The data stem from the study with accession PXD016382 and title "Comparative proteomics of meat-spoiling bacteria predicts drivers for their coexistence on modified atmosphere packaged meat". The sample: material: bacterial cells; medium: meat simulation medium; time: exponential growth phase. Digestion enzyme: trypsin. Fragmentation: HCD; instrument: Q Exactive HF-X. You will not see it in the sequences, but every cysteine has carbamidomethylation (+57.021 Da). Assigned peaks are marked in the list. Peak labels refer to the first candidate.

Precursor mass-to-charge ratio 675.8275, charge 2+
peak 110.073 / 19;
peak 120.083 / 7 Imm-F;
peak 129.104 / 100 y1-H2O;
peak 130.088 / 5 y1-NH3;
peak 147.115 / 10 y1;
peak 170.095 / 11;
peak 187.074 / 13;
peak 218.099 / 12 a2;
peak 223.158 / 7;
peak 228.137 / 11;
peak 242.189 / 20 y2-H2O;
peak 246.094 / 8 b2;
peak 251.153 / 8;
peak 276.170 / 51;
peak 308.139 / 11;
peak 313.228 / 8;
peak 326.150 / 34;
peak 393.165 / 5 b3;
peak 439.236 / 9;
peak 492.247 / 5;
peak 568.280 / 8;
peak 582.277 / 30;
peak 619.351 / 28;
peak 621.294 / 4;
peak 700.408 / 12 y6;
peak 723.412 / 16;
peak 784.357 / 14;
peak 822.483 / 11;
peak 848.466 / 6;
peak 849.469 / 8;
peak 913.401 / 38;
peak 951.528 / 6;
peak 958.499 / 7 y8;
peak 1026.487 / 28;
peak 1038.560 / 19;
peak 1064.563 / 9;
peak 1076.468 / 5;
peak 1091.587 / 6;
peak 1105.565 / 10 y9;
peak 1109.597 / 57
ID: NMFEEPNQTIK, tentative, 45% or NMFEEPNQTLK, tentative, 45%